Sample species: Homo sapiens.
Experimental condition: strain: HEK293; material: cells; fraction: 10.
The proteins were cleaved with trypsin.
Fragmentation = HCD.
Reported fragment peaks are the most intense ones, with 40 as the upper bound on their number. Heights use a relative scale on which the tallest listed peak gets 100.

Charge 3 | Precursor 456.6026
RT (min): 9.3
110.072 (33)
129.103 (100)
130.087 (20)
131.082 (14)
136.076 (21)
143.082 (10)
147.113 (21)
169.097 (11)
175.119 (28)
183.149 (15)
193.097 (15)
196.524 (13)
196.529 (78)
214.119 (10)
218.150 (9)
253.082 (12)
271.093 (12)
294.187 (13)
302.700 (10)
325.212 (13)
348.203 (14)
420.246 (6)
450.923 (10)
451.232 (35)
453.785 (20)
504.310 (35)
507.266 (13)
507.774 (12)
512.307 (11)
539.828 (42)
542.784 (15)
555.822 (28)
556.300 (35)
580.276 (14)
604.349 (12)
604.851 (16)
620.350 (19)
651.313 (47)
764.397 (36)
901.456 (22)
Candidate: KKPLHLAC(cam)TTAK, very strong, 99%
Elemental formula: C60H106N18O16S; Monoisotopic mass: 1366.7755 Da; Explained intensity: 51%; Bond coverage: 10 of 11; From protein: Bromodomain and WD repeat-containing protein 1 (BRWD1, Q9NSI6); Organism: Homo sapiens; Observed mass: 1366.786 Da; Stretches of unproven order: none
Peak labels:
110.072 → immonium H
129.103 → b2++
130.087 → y1-NH3+
147.113 → y1+
218.150 → y2+
294.187 → b5-NH3++
302.700 → b5++
348.203 → internal PLH
420.246 → y4+
450.923 → parent-NH3+++
451.232 → y8++
507.774 → y9++
556.300 → y10++
580.276 → y5+
620.350 → y11++
651.313 → y6+
764.397 → y7+
901.456 → y8+